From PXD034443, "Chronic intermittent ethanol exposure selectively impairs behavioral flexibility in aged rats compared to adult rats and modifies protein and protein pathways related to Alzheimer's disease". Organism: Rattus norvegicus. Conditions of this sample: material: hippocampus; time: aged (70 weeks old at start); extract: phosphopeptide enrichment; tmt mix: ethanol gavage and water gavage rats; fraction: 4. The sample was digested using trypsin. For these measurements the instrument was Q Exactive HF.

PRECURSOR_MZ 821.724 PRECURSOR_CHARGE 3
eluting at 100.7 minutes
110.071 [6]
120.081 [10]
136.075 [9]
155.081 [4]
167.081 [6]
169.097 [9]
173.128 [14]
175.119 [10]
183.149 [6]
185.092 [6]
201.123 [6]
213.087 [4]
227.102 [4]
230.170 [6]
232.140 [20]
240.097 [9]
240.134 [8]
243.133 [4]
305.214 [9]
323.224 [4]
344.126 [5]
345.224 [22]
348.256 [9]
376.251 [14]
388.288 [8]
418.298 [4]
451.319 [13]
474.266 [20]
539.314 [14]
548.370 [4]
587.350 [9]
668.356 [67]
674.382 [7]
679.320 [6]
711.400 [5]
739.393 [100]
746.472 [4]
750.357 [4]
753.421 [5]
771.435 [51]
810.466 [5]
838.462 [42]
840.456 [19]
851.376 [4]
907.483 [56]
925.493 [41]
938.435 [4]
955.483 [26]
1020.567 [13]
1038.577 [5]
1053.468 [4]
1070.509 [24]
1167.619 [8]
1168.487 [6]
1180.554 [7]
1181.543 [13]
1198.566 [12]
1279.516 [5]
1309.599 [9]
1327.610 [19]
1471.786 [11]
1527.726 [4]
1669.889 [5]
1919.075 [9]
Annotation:
y1	175.119
y2	232.140
y3	345.224
y4	474.266
y5	587.350
y6	674.382
y7	771.435
y8	938.435
y9	1053.468
y10	1168.487
b1	376.251
b2	539.314
b3	668.356
b4	739.393
b5	838.462
b6	925.493
b7	1038.577
b8	1167.619
y7-18	753.421
y8-98	840.456
y9-98	955.483
y10-98	1070.509
y11-98	1198.566
y11-17	1279.516
y12-98	1327.610
y14-98	1527.726
b6-18	907.483
b7-18	1020.567
a1	348.256
a4	711.400
a5	810.466
int(PS-18)	167.081
int(SI-28)	173.128
int(PS)	185.092
int(SI)	201.123
int(IE)	243.133
imm(Y)	136.075
whole tag	305.214
Plausible peptides:
1. [TMTpro]-AYEAVSIEQDDS[Phospho]PSLELGR [confident, 99%]
Modifications: a TMTpro tag on the N-terminus and phosphorylation on S12
Intensity explained: 80%
Backbone bonds with an ion: 18 of 18
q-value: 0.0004
From protein: Leucine-rich repeat transmembrane neuronal protein 4 (Lrrtm4, B4F7C5)
Protein positions: 549-567
Measured neutral mass: 2462.150 Da